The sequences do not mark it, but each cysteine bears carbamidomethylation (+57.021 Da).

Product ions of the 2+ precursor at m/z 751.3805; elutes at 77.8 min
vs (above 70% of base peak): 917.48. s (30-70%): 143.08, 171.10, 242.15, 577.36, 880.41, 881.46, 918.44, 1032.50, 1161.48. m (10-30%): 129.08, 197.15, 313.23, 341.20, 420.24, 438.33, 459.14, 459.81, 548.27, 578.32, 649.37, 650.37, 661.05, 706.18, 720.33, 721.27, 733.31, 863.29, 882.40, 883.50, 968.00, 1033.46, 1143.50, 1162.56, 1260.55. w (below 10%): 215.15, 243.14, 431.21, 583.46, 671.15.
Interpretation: GLAVEDPNEPYGLK
Reliability: 0.99
Alternatives: none
Chemical formula: C67H104N16O23; Calculated monoisotopic mass: 1500.7460 Da; Error: +0.3 ppm; Explained intensity: 61%; Bond coverage: 6 of 13; Stretches of unproven order: G1-L2, P7-E9, P10-K14
Peak assignments:
m/z 129.08: y1-H2O
m/z 143.08: a2
m/z 171.10: b2
m/z 242.15: b3
m/z 313.23: a4
m/z 341.20: b4
m/z 459.14: y8^2
m/z 577.36: y5
m/z 578.32: y5 M+1
m/z 917.48: y8
m/z 918.44: y8 M+1
m/z 1032.50: y9
m/z 1033.46: y9 M+1
m/z 1143.50: y10-H2O
m/z 1161.48: y10
m/z 1162.56: y10 M+1
m/z 1260.55: y11

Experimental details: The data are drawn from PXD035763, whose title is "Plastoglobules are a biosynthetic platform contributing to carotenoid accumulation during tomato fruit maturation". The sample derives from Solanum lycopersicum. Conditions of this sample: strain: Micro-Tom; material: fruit plastoglobules. Protein cleavage by trypsin. Measurements were performed with Orbitrap Exploris 480 as the instrument. The fragment scans are low resolution (about ±0.5 m/z).